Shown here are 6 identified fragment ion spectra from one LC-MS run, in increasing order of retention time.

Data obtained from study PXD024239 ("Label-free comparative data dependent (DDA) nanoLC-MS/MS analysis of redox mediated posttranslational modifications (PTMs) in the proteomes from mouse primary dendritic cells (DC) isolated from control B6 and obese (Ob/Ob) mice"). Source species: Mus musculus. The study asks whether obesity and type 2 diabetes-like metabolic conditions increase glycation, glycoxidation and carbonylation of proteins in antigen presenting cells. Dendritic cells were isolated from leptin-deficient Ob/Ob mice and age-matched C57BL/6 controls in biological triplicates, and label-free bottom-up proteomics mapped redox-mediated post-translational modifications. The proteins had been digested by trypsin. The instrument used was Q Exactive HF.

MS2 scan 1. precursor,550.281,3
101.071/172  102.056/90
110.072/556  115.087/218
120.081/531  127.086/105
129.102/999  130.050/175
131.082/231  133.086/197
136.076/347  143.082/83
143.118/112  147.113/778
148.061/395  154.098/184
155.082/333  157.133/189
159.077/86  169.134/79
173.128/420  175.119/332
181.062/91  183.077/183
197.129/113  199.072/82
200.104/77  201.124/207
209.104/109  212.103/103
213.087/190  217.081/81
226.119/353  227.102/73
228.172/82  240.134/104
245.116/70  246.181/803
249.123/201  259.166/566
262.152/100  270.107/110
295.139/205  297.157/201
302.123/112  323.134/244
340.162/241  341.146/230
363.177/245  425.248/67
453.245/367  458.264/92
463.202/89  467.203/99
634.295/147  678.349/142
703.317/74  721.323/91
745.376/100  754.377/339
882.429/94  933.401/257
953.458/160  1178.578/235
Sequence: QASALPQAHAESPDVK
Confidence: 0.99
Modified residues: none | Chemical formula: C70H113N21O25
Ions assigned: 147.113 (y1); 246.181 (y2); 458.264 (y4); 745.376 (y7); 882.429 (y8); 953.458 (y9); 1178.578 (y11); 200.104 (b2); 129.102 (y1-H2O); 228.172 (y2-H2O); 183.077 (b2-NH3); 270.107 (b3-NH3); 340.162 (b4-H2O); 341.146 (b4-NH3); 453.245 (b5-H2O); 678.349 (b7-H2O); 101.071 (a1); 297.157 (int PQA); 634.295 (int PQAHAE); 102.056 (imm. E); 110.072 (imm. H)

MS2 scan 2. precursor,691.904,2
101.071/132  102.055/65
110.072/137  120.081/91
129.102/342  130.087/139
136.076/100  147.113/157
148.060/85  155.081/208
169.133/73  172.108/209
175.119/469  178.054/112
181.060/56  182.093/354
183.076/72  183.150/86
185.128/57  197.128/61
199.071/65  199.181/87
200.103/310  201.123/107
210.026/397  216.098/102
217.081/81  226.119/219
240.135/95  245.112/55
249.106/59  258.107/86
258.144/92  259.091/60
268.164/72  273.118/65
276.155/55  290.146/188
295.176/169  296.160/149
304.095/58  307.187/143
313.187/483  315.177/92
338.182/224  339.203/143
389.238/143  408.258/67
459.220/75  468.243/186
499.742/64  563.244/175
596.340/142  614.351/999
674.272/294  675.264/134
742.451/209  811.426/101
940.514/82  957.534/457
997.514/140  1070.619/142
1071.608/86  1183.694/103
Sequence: QAIISQKPQLEK
Confidence: 0.99
Modified residues: none | Chemical formula: C61H107N17O19
Ions assigned: 147.113 (y1); 276.155 (y2); 389.238 (y3); 614.351 (y5); 742.451 (y6); 957.534 (y8); 1070.619 (y9); 1183.694 (y10); 200.103 (b2); 313.187 (b3); 129.102 (y1-H2O); 130.087 (y1-NH3); 258.144 (y2-H2O); 596.340 (y5-H2O); 940.514 (y8-NH3); 182.093 (b2-H2O); 183.076 (b2-NH3); 295.176 (b3-H2O); 296.160 (b3-NH3); 408.258 (b4-H2O); 101.071 (a1); 172.108 (a2); 185.128 (int AI); 201.123 (int IS); 216.098 (int SQ); 226.119 (int PQ); 339.203 (int PQL); 468.243 (int PQLE); 102.055 (imm. E)

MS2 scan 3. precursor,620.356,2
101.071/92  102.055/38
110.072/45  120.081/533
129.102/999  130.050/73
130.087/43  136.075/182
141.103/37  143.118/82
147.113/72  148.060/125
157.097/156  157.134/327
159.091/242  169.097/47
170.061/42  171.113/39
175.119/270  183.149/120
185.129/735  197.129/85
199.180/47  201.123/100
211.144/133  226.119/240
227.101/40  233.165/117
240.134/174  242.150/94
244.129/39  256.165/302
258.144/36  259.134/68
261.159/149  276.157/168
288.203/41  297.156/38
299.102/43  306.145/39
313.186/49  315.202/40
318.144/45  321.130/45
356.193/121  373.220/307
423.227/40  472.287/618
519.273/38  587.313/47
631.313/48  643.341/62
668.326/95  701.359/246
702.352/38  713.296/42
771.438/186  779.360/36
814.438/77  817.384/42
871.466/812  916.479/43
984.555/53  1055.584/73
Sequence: LAALGINDVPTR
Confidence: 0.99
Modified residues: none | Chemical formula: C54H94N16O17
Ions assigned: 175.119 (y1); 373.220 (y3); 472.287 (y4); 587.313 (y5); 701.359 (y6); 814.438 (y7); 871.466 (y8); 984.555 (y9); 1055.584 (y10); 185.129 (b2); 256.165 (b3); 356.193 (y3-NH3); 157.134 (a2); 143.118 (int LG-CO); 171.113 (int LG); 197.129 (int VP); 242.150 (int ALG); 313.186 (int AALG)

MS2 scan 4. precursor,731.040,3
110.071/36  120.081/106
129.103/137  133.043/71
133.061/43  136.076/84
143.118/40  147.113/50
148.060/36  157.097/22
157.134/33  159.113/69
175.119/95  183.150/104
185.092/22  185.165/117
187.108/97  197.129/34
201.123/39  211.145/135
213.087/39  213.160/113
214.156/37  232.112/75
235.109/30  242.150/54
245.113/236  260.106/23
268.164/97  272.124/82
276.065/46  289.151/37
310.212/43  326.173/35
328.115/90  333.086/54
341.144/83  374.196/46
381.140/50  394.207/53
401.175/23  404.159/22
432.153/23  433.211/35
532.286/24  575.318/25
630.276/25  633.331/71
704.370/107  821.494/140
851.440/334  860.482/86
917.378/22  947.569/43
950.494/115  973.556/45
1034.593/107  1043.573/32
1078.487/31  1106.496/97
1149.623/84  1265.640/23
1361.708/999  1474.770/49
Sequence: VGDC[+57.0215]VSVIPDDSSKPLYLAR
Confidence: 0.90
Modified residues: carbamidomethylation on C4 | Chemical formula: C95H155N25O32S
Ions assigned: 175.119 (y1); 947.569 (y8); 1034.593 (y9); 1149.623 (y10); 575.318 (y10++); 1361.708 (y12); 1474.770 (y13); 157.097 (b2); 272.124 (b3); 432.153 (b4); 129.103 (a2); 404.159 (a4); 310.212 (int VIP); 326.173 (int IPD); 328.115 (int PDD); 333.086 (int GDC[+57.0215]); 630.276 (int PDDSSK); 133.043 (imm. C(cam)); 136.076 (imm. Y)

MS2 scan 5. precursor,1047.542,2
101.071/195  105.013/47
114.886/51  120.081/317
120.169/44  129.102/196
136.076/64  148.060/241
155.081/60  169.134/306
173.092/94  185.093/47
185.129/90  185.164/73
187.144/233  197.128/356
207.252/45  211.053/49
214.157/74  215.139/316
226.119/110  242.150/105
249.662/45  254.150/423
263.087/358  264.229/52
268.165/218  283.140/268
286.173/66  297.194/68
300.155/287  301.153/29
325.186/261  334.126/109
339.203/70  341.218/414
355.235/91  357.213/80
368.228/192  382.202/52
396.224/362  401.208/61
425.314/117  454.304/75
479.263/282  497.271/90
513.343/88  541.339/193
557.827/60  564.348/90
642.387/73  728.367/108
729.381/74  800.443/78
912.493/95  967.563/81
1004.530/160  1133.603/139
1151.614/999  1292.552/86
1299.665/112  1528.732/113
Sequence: KLDALTTGFGFPVGAATLADE
Confidence: 0.90
Modified residues: none | Chemical formula: C95H148N22O31
Ions assigned: 148.060 (y1); 263.087 (y2); 334.126 (y3); 357.213 (b3); 541.339 (b5); 642.387 (b6); 800.443 (b8); 1004.530 (b10); 1151.614 (b11); 339.203 (b3-H2O); 1133.603 (b11-H2O); 729.381 (b15-H2O++); 513.343 (a5); 254.150 (int PVG); 268.165 (int ALT-H2O); 286.173 (int ALT); 300.155 (int LDA); 325.186 (int PVGA); 396.224 (int PVGAA); 497.271 (int PVGAAT); 120.081 (imm. F)

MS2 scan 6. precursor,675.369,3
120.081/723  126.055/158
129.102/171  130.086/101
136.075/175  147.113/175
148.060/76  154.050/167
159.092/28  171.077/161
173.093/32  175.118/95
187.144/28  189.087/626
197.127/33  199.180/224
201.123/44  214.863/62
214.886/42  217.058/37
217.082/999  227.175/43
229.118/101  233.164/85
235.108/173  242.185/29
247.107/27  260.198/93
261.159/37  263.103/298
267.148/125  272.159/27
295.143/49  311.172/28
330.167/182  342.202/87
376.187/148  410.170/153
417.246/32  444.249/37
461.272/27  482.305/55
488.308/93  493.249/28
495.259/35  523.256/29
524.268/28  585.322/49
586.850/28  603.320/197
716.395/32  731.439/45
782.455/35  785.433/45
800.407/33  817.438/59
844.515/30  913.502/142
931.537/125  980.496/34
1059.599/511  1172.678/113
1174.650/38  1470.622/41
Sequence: SEIIDFFLGASLKDEVLK
Confidence: 0.99
Modified residues: none | Chemical formula: C94H150N20O29
Ions assigned: 147.113 (y1); 260.198 (y2); 488.308 (y4); 731.439 (y6); 844.515 (y7); 931.537 (y8); 1059.599 (y10); 1172.678 (y11); 586.850 (y11++); 217.082 (b2); 330.167 (b3); 129.102 (y1-H2O); 130.086 (y1-NH3); 242.185 (y2-H2O); 585.322 (y5-H2O); 189.087 (a2); 199.180 (int II-CO); 201.123 (int SL); 227.175 (int II); 229.118 (int ID); 233.164 (int FL-CO); 235.108 (int DF-CO); 261.159 (int FL); 263.103 (int DF); 267.148 (int FF-CO); 272.159 (int ASL); 295.143 (int FF); 342.202 (int IID); 376.187 (int IDF); 410.170 (int DFF); 444.249 (int SLKD); 523.256 (int IDFF); 120.081 (imm. F)